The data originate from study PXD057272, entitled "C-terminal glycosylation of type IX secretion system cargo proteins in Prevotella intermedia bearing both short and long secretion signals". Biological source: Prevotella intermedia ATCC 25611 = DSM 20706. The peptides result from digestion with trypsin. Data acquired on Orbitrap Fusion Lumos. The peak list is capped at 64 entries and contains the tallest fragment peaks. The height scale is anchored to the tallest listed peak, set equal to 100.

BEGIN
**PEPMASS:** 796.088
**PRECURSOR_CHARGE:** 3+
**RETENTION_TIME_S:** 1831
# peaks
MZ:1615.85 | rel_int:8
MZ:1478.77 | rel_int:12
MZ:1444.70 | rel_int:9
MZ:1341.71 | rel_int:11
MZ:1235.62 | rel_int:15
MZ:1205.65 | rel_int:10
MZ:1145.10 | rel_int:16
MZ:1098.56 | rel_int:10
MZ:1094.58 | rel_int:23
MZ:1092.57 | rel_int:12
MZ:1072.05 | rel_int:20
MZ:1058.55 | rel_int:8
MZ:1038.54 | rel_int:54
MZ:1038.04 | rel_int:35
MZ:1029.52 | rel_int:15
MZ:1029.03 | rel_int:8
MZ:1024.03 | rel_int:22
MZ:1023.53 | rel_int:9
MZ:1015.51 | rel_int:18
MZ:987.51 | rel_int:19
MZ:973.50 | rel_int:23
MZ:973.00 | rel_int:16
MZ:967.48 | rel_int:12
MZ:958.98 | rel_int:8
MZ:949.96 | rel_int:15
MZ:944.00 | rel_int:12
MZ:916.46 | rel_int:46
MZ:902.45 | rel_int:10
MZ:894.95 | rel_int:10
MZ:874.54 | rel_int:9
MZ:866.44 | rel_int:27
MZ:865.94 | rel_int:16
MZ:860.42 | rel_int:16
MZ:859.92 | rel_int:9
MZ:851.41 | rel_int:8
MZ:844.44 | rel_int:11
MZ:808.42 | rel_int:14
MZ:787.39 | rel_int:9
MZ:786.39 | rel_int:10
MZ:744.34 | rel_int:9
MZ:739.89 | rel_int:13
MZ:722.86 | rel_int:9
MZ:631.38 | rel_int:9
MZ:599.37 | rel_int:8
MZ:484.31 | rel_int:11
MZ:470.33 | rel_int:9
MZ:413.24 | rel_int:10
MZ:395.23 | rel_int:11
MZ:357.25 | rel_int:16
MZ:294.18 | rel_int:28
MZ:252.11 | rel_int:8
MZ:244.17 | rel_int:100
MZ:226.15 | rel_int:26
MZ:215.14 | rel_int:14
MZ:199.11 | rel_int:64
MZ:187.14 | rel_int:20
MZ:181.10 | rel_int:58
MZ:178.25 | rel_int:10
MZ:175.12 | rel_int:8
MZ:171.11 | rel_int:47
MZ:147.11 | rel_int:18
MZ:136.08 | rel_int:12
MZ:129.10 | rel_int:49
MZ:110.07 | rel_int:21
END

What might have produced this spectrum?
PTITSSLAHHESNHFKELLPK 0.99

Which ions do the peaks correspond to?
y2 244.17
b2 199.11
b2-18 181.10
y18^2+i 1038.54
y1-18 129.10
a2 171.11
y18^2 1038.04
b3-18 294.18
y2-18 226.15
y19^2 1094.58
Imm-H 110.07
TI-28 internal 187.14
b19^2 1072.05
y17^2 987.51
b18^2 1015.51
y1 147.11
y3 357.25
y20^2 1145.10
y18-17^2 1029.52
b17-18^2 949.96
y13^2 808.42
TI internal 215.14
y12^2 739.89
y16^2 944.00
y12 1478.77
y11 1341.71
b4-18 395.23
KELL internal 484.31
b4 413.24
y7 874.54
y4 470.33
y18-18^2 1029.03
y5 599.37
NH internal 252.11

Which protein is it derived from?
TonB-dependent receptor (CLI71_08010, A0A2A6EEY0), residues 515 to 535; it is shared, with other genes numbering 13.

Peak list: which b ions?
b2, b4, b18 and b19.

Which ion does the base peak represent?
The signal at m/z 244.17 is annotated y2: the last 2 residues (PK), charge 1+.

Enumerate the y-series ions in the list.
y1, y2, y3, y4, y5, y7, y11, y12, y13, y16, y17, y18, y19 and y20.